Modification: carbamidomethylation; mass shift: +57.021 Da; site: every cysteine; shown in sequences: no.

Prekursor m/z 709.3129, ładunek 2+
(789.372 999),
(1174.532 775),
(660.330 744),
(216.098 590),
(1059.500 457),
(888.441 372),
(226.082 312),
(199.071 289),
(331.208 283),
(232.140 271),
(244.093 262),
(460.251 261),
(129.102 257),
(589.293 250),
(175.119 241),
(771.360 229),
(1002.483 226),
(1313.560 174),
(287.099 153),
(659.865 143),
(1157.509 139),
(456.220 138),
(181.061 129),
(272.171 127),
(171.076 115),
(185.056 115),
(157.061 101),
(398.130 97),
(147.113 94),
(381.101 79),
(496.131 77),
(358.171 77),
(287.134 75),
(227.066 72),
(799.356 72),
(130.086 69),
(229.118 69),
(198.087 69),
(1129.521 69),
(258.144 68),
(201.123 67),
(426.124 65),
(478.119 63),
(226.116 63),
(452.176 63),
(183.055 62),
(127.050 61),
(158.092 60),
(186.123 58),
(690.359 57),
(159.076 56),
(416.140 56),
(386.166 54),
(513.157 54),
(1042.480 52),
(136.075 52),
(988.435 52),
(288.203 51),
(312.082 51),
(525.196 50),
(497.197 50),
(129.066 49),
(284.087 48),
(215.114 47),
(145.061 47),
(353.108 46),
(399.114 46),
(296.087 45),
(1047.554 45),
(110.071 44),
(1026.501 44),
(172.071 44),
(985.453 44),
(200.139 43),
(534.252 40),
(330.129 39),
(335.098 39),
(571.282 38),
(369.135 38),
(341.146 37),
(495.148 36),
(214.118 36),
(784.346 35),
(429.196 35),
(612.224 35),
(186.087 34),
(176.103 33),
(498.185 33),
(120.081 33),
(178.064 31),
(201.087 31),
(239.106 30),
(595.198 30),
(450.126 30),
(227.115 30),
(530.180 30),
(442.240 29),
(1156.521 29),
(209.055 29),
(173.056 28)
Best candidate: NEN(+0.98)GNVEAEEVGR [secure]
Theoretical neutral mass: 1416.6117 Da | Error: -0.3 ppm | Explained intensity: 66% | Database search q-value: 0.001 | Measured neutral mass: 1416.611 Da | Residues whose order the peaks leave open: N1-E2
Annotated peaks: {"y(1)": 175.119, "y(2)": 232.140, "y(3)": 331.208, "y(4)": 460.251, "y(5)": 589.293, "y(6)": 660.330, "y(7)": 789.372, "y(8)": 888.441, "y(9)": 1002.483, "y(10)": 1059.500, "y(11)": 1174.532, "b(2)": 244.093, "b(4)": 416.140, "b(5)": 530.180, "y(1)-NH3": 158.092, "y(2)-NH3": 215.114, "y(4)-H2O": 442.240, "y(5)-H2O": 571.282, "y(7)-H2O": 771.360, "y(9)-NH3": 985.453, "y(10)-NH3": 1042.480, "y(11)-H2O": 1156.521, "y(11)-NH3": 1157.509, "b(2)-H2O": 226.082, "b(2)-NH3": 227.066, "b(4)-H2O": 398.130, "b(4)-NH3": 399.114, "b(5)-NH3": 513.157, "b(6)-NH3": 612.224, "a(2)": 216.098, "int. N(+0.98)G-CO": 145.061, "int. GN": 172.071, "int. N(+0.98)G": 173.056, "int. NV-CO": 186.123, "int. EA": 201.087, "int. VE-CO": 201.123, "int. NV": 214.118, "int. VE": 229.118, "int. N(+0.98)GN": 287.099, "int. EAE": 330.129, "int. N(+0.98)GNV": 386.166, "int. VEAE": 429.196}

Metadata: Organisms in this study: Spodoptera frugiperda and Trichoplusia ni. Recorded for this sample: strain: Sf21; material: cells; extract: tryptic peptides, high pH reversed-phase prefractionated; method: MaxQuant Andromeda peak list, HCD FTMS. Digestion was done with trypsin. Processing: isotope clusters collapsed and converted to charge 1; other peaks left as measured.